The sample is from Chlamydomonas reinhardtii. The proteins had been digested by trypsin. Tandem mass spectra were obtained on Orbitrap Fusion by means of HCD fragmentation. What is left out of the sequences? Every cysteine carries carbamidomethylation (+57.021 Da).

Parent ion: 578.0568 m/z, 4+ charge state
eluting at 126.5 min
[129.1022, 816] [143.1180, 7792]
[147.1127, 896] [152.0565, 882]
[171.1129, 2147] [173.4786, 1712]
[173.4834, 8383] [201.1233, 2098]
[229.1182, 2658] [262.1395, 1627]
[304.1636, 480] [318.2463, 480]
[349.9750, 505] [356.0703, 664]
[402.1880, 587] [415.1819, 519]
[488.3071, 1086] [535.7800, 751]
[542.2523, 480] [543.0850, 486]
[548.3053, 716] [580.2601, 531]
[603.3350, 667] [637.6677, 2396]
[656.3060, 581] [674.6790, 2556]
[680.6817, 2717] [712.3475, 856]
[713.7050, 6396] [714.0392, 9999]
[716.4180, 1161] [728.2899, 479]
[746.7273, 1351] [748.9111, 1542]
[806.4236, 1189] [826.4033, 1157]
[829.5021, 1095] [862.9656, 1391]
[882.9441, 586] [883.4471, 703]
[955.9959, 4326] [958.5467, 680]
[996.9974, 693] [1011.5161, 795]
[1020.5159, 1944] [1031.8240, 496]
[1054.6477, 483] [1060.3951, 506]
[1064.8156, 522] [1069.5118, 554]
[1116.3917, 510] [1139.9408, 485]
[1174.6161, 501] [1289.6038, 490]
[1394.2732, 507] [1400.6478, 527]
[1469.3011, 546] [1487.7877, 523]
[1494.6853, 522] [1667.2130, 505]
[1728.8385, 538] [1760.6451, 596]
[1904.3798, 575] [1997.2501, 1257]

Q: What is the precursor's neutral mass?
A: The m/z less the proton mass (1.00728), all multiplied by 4, is 2308.198 Da.

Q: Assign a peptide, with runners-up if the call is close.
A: AVVEGELDKICHEILDLLDK (0.99)

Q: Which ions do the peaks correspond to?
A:
- y(1), 147.1127
- y(2), 262.1395
- y(4), 488.3071
- y(5), 603.3350
- y(6), 716.4180
- y(7), 829.5021
- y(8), 958.5467
- y(9)(2+), 548.3053
- y(12)(2+), 748.9111
- y(13)(2+), 806.4236
- y(14)(2+), 862.9656
- y(16)(2+), 955.9959
- y(16)(3+), 637.6677
- y(17)(2+), 1020.5159
- y(17)(3+), 680.6817
- y(18)(3+), 713.7050
- y(19)(3+), 746.7273
- b(2), 171.1129
- y(1)-H2O, 129.1022
- y(17)-H2O(2+), 1011.5161
- a(2), 143.1180
- int(VE-CO), 201.1233
- int(VE), 229.1182
- int(VEGE), 415.1819
- y(18)(3+) iso1, 714.0392

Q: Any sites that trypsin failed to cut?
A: 1 in total, after K9.

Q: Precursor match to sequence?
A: Compared with the calculated m/z (578.0569), the error amounts to -0.2 ppm.

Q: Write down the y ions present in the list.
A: y1, y2, y4, y5, y6, y7, y8, y9, y12, y13, y14, y16, y17, y18 and y19.

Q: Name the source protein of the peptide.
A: 14-3-3-like protein (erb14, Q7X7A7), residues 92 to 111.